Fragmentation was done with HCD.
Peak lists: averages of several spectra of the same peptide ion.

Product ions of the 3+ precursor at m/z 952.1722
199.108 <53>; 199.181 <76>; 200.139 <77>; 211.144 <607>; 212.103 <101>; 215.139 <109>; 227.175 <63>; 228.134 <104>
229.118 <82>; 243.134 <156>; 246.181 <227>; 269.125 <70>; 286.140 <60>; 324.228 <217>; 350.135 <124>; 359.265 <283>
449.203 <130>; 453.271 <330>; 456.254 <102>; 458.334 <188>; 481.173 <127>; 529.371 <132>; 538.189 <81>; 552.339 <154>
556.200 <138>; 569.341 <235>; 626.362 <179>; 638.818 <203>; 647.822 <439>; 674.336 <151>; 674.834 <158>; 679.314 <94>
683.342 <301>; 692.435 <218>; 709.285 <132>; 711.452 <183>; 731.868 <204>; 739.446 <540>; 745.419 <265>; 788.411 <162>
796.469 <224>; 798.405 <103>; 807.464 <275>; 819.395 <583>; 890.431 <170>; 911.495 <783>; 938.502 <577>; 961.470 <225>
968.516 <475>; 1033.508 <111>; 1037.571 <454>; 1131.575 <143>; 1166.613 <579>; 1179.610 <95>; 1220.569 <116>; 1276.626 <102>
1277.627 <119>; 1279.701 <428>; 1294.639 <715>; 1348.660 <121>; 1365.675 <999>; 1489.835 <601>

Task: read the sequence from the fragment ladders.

For precursor m/z 952.1722 and charge 3+: neutral mass 2853.495 Da.

Stepping through the y ions from the C-terminus, beginning from water plus a proton (19.018):
y2 246.181: +227.163 = a gap that fits K + V (order open)
y3 359.265: +113.084 = L/I
y4 458.334: +99.069 = V
y5 529.371: +71.037 = A
y6 692.435: +163.064 = Y
y7 807.464: +115.029 = D
y8 938.502: +131.038 = M
y9 1037.571: +99.069 = V
y10 1166.613: +129.042 = E
y11 1279.701: +113.088 = L/I
y13 1489.835: +210.134 = a gap that fits L/I + P (order open)
Spacing between the final y ion and MH+: 1364.67 = an unread stretch

Start at 1.007 (a proton) and follow the b series from the N-terminus:
b? 456.254: +455.247 = an unread stretch
b? 569.341: +113.087 = L/I
b? 626.362: +57.021 = G
b? 739.446: +113.084 = L/I
b? 796.469: +57.023 = G
b? 911.495: +115.026 = D
b? 968.516: +57.021 = G
b? 1179.610: +211.094 = a gap that fits N + P (order open)
b? 1294.639: +115.029 = D
b? 1365.675: +71.036 = A

Combined: (455.247 Da)LGLGDG(211.094 Da)DA(210.134 Da)LEVMDYAVL(227.163 Da). These steps give only the mass of each gap. Leu and Ile weigh the same, so both are written L.

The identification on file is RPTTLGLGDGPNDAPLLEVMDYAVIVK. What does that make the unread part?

455.247 Da is RPTT, whose residues add up to 455.249.
211.094 Da is PN, whose residues add up to 211.096.
210.134 Da is PL, whose residues add up to 210.137.
227.163 Da is VK, whose residues add up to 227.163.
The peptide's calculated mass is 2853.495 Da.

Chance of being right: 0.99
Labelled peaks: {"1365.675": "b14", "911.495": "b9", "1294.639": "b13", "211.144": "int. PL", "1489.835": "y13", "1166.613": "y10", "938.502": "y8", "739.446": "b7", "968.516": "b10", "1037.571": "y9", "647.822": "b13++", "1279.701": "y11", "453.271": "int. PLLE", "683.342": "b14++", "359.265": "y3", "807.464": "y7", "745.419": "y13++", "569.341": "b5", "246.181": "y2", "796.469": "b8", "692.435": "y6", "324.228": "int. PLL", "731.868": "b15++", "638.818": "b13-H2O++", "458.334": "y4", "711.452": "a7", "626.362": "b6", "788.411": "b16++", "674.834": "b14-NH3++", "243.134": "int. LE", "552.339": "int. PLLEV", "674.336": "b14-H2O++", "529.371": "y5", "449.203": "int. DYAV", "481.173": "int. MDYA", "350.135": "int. DYA", "1348.660": "b14-NH3", "1277.627": "b13-H2O iso1", "215.139": "int. TL", "228.134": "int. GLG", "456.254": "b4", "1276.626": "b13-H2O", "212.103": "int. PN", "1179.610": "b12", "229.118": "int. EV", "199.181": "int. LL-CO", "269.125": "int. GPN", "227.175": "int. LL", "286.140": "int. LGD", "199.108": "int. PT"}